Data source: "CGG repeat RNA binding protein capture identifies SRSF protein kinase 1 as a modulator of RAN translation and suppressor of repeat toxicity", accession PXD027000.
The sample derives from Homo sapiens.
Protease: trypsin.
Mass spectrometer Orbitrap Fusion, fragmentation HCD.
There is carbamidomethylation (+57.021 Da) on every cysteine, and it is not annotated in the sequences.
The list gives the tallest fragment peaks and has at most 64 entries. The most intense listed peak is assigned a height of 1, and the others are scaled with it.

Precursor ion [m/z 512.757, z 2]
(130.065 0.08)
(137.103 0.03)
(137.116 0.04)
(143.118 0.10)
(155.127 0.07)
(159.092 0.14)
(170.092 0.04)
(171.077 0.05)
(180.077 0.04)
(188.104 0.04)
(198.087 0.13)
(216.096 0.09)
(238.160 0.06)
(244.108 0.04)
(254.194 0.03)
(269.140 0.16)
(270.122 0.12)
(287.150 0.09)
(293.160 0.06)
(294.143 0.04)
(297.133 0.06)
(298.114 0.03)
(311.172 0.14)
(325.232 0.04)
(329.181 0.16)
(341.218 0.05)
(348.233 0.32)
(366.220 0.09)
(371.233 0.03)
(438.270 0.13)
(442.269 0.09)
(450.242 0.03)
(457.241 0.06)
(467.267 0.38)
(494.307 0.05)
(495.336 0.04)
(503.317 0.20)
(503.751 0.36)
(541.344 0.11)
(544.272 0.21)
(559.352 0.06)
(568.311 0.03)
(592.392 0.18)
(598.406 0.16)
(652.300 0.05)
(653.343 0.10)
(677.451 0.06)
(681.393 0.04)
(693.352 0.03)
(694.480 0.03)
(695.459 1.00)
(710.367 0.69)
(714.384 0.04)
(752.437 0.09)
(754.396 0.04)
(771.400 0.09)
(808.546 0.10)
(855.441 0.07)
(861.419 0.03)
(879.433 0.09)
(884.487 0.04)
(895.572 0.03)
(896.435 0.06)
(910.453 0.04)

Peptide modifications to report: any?
Yes. Mods: a heavy SILAC label on R8.

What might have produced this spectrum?
QWGWTQGR(+6.02)
Match confidence: high
Runners-up: -

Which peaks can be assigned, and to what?
y2 = 238.160, y3 = 366.220, y4 = 467.267, y5 = 653.343, y6 = 710.367, y7 = 896.435, y4-17 = 450.242, y6-17 = 693.352, y7-17 = 879.433, b2-18 = 297.133, b2-17 = 298.114, a2 = 287.150, p-18(2+) = 503.751, imm(W) = 159.092

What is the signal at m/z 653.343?
m/z 653.343 is identified as y5, representing the last 5 residues (WTQGR), charge 1+.

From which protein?
Large ribosomal subunit protein uL22 (RPL17, P18621), residues 75 to 82.

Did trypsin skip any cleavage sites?
Count: 0.

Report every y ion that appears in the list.
y2, y3, y4, y5, y6 and y7.